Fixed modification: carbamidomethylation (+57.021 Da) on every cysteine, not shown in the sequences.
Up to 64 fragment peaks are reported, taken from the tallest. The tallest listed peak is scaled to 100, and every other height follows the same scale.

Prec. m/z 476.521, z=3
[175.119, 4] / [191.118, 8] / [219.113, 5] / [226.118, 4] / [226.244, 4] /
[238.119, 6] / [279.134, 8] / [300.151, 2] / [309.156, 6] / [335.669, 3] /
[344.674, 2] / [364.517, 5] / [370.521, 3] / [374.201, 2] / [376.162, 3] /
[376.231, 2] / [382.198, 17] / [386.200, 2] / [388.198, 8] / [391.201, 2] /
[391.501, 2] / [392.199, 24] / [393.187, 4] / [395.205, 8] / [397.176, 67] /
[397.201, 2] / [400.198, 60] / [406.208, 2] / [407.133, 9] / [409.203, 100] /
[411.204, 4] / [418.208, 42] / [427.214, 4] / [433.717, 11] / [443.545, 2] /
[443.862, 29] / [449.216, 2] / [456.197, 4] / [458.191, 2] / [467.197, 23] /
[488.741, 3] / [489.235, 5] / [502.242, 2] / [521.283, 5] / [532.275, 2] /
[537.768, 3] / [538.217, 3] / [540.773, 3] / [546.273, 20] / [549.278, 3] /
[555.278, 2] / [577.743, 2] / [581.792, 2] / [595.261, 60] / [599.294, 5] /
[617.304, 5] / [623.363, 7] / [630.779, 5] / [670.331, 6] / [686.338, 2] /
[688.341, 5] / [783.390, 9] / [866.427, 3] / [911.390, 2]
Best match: S(+79.97)APQT(+79.97)PHRNPY
Est. probability: 99%
Residues whose order the peaks leave open: P3-T5, R8-N9, P10-Y11
Peak identities: 279.134 [y_2 +PY] | 549.278 [y_4 +RN] | 686.338 [y_5 +H] | 783.390 [y_6 +P] | 392.199 [y_6^2] | 595.261 [y_9^2 +PQT(+79.97)] | 397.176 [y_9^3] | 630.779 [y_10^2 +A] | 866.427 [y_7-H3PO4] | 433.717 [y_7-H3PO4^2] | 538.217 [y_8-NH3^2] | 546.273 [y_9-H3PO4^2] | 581.792 [y_10-H3PO4^2] | 238.119 [b_3-H3PO4] | 443.862 [precursor-H3PO4^3] | 407.133 [internal PQT(+79.97)]

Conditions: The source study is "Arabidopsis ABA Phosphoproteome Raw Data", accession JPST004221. Sample origin: Arabidopsis thaliana. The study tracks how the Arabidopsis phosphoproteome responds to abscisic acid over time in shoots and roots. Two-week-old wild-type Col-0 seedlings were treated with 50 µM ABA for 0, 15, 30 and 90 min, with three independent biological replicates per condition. Recorded for this sample: strain: Col-0; genotype: wild type; material: shoot; treatment: abscisic acid (ABA); dose: 50 µM; time: 90 min; extract: phosphopeptide enrichment (HAMMOC). The digesting enzyme was trypsin. Measured on Q Exactive (HCD).